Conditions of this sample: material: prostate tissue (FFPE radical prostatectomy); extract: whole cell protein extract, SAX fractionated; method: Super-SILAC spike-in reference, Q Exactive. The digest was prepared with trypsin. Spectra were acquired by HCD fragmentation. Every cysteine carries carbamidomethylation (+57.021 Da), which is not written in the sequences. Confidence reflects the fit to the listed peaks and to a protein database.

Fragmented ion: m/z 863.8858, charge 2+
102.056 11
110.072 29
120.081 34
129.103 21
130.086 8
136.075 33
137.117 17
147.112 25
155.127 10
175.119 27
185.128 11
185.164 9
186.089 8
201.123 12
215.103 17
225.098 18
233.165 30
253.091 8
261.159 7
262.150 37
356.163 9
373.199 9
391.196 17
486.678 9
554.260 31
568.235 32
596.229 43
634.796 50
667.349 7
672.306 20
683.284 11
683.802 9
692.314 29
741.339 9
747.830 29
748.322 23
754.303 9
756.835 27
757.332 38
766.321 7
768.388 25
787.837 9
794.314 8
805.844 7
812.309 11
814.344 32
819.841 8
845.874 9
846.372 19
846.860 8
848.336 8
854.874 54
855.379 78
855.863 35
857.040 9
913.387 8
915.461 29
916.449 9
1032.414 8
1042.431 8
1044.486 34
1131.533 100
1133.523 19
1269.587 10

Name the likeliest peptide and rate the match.
VDEN(+0.98)HSEFTLYESR
Reliability: 99%
Lower-ranked matches: -

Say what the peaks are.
[(102.056, "immonium E"), (110.072, "immonium H"), (120.081, "immonium F"), (136.075, "immonium Y"), (175.119, "y_1"), (215.103, "b_2"), (225.098, "internal-HS"), (253.091, "internal-N(+0.98)H"), (262.150, "y_2"), (391.196, "y_3"), (554.260, "y_4"), (568.235, "a_5"), (596.229, "b_5"), (634.796, "y_10++"), (667.349, "y_5"), (683.802, "y_11-NH3++"), (692.314, "y_11++"), (747.830, "y_12-H2O++"), (748.322, "y_12-NH3++"), (756.835, "y_12++"), (757.332, "y_12++ isotope"), (768.388, "y_6"), (805.844, "y_13-NH3++"), (812.309, "b_7"), (814.344, "y_13++"), (854.874, "prec-H2O++"), (855.379, "prec-NH3++"), (915.461, "y_7"), (1042.431, "b_9-H2O"), (1044.486, "y_8"), (1131.533, "y_9")]

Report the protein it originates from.
AT-rich interactive domain-containing protein 1A (ARID1A, O14497), residues 2244 to 2257.

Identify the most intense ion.
The ion y_9 gives the peak at m/z 1131.533; it corresponds to the last 9 residues (SEFTLYESR), charge 1+.